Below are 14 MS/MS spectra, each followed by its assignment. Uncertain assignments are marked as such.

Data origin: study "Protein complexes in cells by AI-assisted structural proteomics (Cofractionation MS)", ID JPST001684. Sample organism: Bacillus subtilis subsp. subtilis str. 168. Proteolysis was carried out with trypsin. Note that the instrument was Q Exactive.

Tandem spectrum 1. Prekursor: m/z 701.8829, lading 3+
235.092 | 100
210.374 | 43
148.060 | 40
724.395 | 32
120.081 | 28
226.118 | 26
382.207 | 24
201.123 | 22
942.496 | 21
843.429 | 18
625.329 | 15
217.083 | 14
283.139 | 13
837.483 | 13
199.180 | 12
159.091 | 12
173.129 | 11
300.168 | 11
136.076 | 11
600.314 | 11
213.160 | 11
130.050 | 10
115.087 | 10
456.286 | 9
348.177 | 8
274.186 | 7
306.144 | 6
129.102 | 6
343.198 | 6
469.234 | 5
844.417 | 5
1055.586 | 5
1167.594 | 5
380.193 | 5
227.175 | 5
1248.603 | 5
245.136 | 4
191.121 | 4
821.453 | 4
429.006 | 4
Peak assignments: no ion series assigned
Candidates: unidentified

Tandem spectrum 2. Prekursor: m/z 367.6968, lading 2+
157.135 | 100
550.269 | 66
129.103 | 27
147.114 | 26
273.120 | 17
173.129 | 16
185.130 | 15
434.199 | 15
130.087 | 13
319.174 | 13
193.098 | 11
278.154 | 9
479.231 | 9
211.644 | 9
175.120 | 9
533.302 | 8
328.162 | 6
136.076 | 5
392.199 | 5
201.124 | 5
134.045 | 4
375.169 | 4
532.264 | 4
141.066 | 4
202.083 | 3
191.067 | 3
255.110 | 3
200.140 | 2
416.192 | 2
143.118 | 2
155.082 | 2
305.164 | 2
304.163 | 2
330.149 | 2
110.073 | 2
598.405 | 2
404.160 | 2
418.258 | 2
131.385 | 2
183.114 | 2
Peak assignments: 147.114 = y1 +K, 278.154 = y2 +M, 392.199 = y3 +N, 479.231 = y4 +S, 550.269 = y5 +A, 185.130 = b2 +AI, 129.103 = y1-18, 130.087 = y1-17, 375.169 = y3-17, 532.264 = y5-18, 157.135 = a2, 202.083 = internal SN, 255.110 = internal ASN-18, 273.120 = internal ASN, 404.160 = internal ASNM
Candidates:
1. AIASNMK (probable)

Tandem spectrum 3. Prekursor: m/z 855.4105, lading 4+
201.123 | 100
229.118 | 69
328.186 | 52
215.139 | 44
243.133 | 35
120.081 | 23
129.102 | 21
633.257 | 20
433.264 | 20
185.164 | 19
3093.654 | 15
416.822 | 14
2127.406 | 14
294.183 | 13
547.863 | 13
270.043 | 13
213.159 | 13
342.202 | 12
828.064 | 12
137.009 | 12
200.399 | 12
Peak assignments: no ion series assigned
Candidates: none found

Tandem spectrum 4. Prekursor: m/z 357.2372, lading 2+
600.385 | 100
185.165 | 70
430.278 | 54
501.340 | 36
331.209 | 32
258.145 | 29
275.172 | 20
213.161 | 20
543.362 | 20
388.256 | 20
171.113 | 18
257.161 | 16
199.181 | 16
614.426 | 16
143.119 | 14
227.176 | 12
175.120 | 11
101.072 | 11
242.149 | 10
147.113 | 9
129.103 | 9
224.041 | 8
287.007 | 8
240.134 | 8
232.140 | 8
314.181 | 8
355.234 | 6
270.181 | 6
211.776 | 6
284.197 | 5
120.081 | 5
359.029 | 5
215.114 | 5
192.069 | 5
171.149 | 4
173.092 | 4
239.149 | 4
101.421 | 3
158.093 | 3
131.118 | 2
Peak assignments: 175.120 = y1 +R, 232.140 = y2 +G, 331.209 = y3 +V, 430.278 = y4 +V, 543.362 = y5 +I, 600.385 = y6 +G, 171.113 = b2 +IG, 284.197 = b3 +I, 158.093 = y1-17, 215.114 = y2-17, 314.181 = y3-17, 143.119 = a2, 185.165 = internal IV-28, 213.161 = internal IV, 270.181 = internal GIV
Candidates:
1. IGIVVGR (secure)

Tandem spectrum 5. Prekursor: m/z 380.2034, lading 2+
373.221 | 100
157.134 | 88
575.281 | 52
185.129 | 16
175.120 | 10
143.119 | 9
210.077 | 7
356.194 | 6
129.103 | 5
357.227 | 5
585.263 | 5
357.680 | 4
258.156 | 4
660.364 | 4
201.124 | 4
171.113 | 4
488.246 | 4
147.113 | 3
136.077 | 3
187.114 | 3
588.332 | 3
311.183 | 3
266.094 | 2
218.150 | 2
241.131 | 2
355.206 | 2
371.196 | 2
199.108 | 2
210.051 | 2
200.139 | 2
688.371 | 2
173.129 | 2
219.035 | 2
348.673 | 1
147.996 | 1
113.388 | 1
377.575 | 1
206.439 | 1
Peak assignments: 175.120 = y1 +R, 373.221 = y3 +PT, 488.246 = y4 +D, 575.281 = y5 +S, 688.371 = y6 +L, 185.129 = b2 +AL, 258.156 = y2-18, 355.206 = y3-18, 356.194 = y3-17, 157.134 = a2, 371.196 = p-18^2, 171.113 = internal PT-28, 173.129 = internal LS-28, 199.108 = internal PT, 201.124 = internal LS
Candidates:
1. ALSDPTR (favoured)
2. AISDPTR (outside chance)
I/L variants: identical fragment masses.

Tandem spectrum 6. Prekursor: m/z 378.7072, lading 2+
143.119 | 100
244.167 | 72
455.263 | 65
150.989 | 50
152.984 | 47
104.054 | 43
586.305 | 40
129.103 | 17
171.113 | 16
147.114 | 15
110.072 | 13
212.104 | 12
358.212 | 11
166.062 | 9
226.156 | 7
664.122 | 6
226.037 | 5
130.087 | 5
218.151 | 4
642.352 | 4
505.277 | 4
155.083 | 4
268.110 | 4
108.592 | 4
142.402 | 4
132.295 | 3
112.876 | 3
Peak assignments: 147.114 = y1 +K, 244.167 = y2 +P, 358.212 = y3 +N, 455.263 = y4 +P, 586.305 = y5 +M, 171.113 = b2 +GL, 129.103 = y1-18, 130.087 = y1-17, 226.156 = y2-18, 143.119 = a2, 212.104 = internal PN, 104.054 = imm M
Candidates:
1. GLMPNPK (probable)

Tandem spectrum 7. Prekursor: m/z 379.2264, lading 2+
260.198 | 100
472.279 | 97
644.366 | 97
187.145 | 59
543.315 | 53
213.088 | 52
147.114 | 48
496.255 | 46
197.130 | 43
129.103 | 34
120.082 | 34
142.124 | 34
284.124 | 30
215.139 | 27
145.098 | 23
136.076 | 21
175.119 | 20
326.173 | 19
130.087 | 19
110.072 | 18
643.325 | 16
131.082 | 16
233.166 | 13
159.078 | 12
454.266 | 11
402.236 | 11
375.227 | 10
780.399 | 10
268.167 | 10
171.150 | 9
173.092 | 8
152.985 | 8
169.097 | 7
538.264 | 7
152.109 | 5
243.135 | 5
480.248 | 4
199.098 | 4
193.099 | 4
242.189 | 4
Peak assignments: 147.114 = y1 +K, 260.198 = y2 +L, 375.227 = y3 +D, 472.279 = y4 +P, 543.315 = y5 +A, 644.366 = y6 +T, 215.139 = b2 +IT, 129.103 = y1-18, 130.087 = y1-17, 242.189 = y2-18, 454.266 = y4-18, 197.130 = b2-18, 268.167 = b3-18, 480.248 = b5-18, 187.145 = a2, 145.098 = internal TA-28, 169.097 = internal AP, 173.092 = internal TA, 213.088 = internal PD, 284.124 = internal APD, 326.173 = internal PDL
Candidates:
1. ITAPDLK (secure)

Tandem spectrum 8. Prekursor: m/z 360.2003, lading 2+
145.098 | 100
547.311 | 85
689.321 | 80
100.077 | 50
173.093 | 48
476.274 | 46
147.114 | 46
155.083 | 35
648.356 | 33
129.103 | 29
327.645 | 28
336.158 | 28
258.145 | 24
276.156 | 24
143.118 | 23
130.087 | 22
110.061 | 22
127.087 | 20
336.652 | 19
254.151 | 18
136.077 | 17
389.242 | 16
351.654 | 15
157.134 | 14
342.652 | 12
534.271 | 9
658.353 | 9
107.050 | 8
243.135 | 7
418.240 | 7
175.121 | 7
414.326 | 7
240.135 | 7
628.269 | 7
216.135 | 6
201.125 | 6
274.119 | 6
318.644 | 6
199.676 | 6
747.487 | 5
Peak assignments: 147.114 = y1 +K, 276.156 = y2 +E, 389.242 = y3 +L, 476.274 = y4 +S, 547.311 = y5 +A, 648.356 = y6 +T, 173.093 = b2 +AT, 129.103 = y1-18, 130.087 = y1-17, 258.145 = y2-18, 155.083 = b2-18, 145.098 = a2, 216.135 = a3, 201.125 = internal SL, 243.135 = internal LE
Candidates:
1. ATASLEK (secure)

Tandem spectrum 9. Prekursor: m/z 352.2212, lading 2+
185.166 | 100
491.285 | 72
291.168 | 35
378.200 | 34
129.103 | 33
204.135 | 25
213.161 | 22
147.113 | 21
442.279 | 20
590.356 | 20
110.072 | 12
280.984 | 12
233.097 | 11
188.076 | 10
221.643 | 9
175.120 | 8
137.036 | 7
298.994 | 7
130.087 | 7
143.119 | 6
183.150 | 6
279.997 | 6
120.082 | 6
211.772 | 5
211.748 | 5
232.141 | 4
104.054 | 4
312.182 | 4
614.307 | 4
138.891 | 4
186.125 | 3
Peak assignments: 147.113 = y1 +K, 204.135 = y2 +G, 291.168 = y3 +S, 378.200 = y4 +S, 491.285 = y5 +L, 590.356 = y6 +V, 213.161 = b2 +LV, 129.103 = y1-18, 130.087 = y1-17, 186.125 = y2-18, 185.166 = a2
Candidates:
1. LVLSSGK (probable)
2. LVISSGK (outside chance)
I/L variants: identical fragment masses.

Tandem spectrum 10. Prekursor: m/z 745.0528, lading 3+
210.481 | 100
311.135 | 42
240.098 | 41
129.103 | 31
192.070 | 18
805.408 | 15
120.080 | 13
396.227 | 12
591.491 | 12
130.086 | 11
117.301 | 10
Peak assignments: 805.408 = y13^2, 240.098 = b2 +(pyro)-QQ, 311.135 = b3 +A, 129.103 = y1-18, 130.086 = y1-17
Candidates:
1. (pyro)-QQALSLHNENVEEKIEQLK (uncertain)

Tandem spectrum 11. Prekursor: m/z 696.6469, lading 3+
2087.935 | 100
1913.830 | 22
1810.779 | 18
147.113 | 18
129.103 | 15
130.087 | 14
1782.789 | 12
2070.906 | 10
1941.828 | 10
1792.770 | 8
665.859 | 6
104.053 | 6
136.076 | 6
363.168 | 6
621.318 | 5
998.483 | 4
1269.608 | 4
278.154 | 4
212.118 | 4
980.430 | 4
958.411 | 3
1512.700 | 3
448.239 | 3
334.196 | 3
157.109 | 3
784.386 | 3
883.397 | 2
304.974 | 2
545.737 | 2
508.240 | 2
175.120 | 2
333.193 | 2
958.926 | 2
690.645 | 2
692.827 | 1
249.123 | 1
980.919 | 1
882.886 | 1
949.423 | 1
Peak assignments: 147.113 = y1 +K, 278.154 = y2 +M, 1810.779 = b16, 1941.828 = b17 +M, 129.103 = y1-18, 130.087 = y1-17, 1913.830 = y17-18, 1792.770 = b16-18, 1782.789 = a16, 690.645 = p-18^3, 2087.935 = p, 104.053 = imm M
Candidates:
1. RDAESGDWLFGRGTM(ox)DMK (outside chance)

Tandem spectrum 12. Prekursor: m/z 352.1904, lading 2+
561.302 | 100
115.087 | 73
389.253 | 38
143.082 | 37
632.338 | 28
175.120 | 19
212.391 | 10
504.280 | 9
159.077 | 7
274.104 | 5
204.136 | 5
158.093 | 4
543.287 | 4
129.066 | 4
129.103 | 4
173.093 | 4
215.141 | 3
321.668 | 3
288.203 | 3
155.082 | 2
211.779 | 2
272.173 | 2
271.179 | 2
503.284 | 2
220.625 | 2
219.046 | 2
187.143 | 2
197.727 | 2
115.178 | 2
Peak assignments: 175.120 = y1 +R, 288.203 = y2 +L, 389.253 = y3 +T, 504.280 = y4 +D, 561.302 = y5 +G, 632.338 = y6 +A, 143.082 = b2 +AA, 158.093 = y1-17, 271.179 = y2-17, 543.287 = y5-18, 115.087 = a2, 129.066 = internal AG, 187.143 = internal TL-28, 215.141 = internal TL, 274.104 = internal GDT
Candidates:
1. AAGDTLR (secure)

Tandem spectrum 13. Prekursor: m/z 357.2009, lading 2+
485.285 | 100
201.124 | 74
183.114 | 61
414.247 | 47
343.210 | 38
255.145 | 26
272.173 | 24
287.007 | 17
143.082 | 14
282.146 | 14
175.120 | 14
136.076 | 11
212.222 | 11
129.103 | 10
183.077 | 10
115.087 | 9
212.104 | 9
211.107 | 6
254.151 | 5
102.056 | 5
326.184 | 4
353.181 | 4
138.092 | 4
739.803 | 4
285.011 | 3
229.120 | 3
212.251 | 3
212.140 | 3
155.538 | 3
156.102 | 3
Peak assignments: 175.120 = y1 +R, 272.173 = y2 +P, 343.210 = y3 +A, 414.247 = y4 +A, 485.285 = y5 +A, 229.120 = b2 +EV, 255.145 = y2-17, 326.184 = y3-17, 211.107 = b2-18, 282.146 = b3-18, 353.181 = b4-18, 102.056 = a1, 201.124 = a2, 115.087 = internal AA-28, 143.082 = internal AA
Candidates:
1. EVAAAPR (probable)

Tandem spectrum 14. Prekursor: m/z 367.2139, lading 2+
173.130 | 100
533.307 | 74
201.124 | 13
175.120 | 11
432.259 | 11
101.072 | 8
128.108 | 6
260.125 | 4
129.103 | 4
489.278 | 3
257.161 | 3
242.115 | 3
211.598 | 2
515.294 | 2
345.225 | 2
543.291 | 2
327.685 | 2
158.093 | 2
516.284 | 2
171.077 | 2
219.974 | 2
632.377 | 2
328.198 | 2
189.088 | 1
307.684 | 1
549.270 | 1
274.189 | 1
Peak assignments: 175.120 = y1 +R, 274.189 = y2 +V, 345.225 = y3 +A, 432.259 = y4 +S, 533.307 = y5 +T, 632.377 = y6 +V, 201.124 = b2 +TV, 158.093 = y1-17, 257.161 = y2-17, 328.198 = y3-17, 515.294 = y5-18, 516.284 = y5-17, 307.684 = y6-18^2, 173.130 = a2, 171.077 = internal TS-18, 189.088 = internal TS, 242.115 = internal TSA-18, 260.125 = internal TSA
Candidates:
1. TVTSAVR (secure)